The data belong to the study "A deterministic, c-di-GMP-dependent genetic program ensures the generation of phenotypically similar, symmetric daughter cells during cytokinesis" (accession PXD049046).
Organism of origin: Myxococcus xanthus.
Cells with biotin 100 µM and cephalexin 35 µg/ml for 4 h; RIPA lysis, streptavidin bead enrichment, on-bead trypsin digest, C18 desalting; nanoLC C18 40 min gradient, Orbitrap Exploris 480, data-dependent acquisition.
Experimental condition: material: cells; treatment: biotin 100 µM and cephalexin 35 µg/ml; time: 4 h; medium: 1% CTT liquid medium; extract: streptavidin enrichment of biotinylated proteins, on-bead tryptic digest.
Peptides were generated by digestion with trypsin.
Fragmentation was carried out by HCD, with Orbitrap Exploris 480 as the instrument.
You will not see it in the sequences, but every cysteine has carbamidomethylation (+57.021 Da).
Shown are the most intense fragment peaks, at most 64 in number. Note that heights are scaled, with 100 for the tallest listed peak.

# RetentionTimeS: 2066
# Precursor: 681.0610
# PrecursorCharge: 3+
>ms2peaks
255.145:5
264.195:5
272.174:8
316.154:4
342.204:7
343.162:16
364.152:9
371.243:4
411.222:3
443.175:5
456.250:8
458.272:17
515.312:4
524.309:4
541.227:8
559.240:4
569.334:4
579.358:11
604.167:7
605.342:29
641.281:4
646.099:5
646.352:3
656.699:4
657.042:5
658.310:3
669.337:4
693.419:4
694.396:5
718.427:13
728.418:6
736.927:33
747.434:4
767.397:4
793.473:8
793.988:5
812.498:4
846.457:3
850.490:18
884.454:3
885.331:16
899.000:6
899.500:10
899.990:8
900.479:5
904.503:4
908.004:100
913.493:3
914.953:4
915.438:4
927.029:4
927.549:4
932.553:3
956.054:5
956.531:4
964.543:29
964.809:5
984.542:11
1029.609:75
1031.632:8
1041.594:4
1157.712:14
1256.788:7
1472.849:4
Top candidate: IIDNLSEVKPTLLFSVPR
Confidence: 0.99
Elemental formula: C94H157N23O27
Bonds covered: 15 of 17
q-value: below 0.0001
Measured neutral mass: 2040.161 Da
Order not shown by the fragments: T11-L12, P17-R18
Annotated peaks:
| m/z | ion |
|---|---|
| 255.15 | y_2-NH3 |
| 272.17 | y_2 |
| 316.15 | internal SEV |
| 342.20 | b_3 |
| 343.16 | internal IDN |
| 371.24 | y_3 |
| 456.25 | b_4 |
| 458.27 | y_4 |
| 515.31 | y_9++ |
| 569.33 | b_5 |
| 579.36 | y_10++ |
| 605.34 | y_5 |
| 693.42 | y_12++ |
| 718.43 | y_6 |
| 728.42 | y_13-NH3++ |
| 736.93 | y_13++ |
| 767.40 | b_7-H2O |
| 793.47 | y_14++ |
| 850.49 | y_15++ |
| 899.00 | y_16-H2O++ |
| 899.50 | y_16-NH3++ |
| 908.00 | y_16++ |
| 932.55 | y_8 |
| 964.54 | y_17++ |
| 1029.61 | y_9 |
| 1157.71 | y_10 |
| 1256.79 | y_11 |
| 1472.85 | y_13 |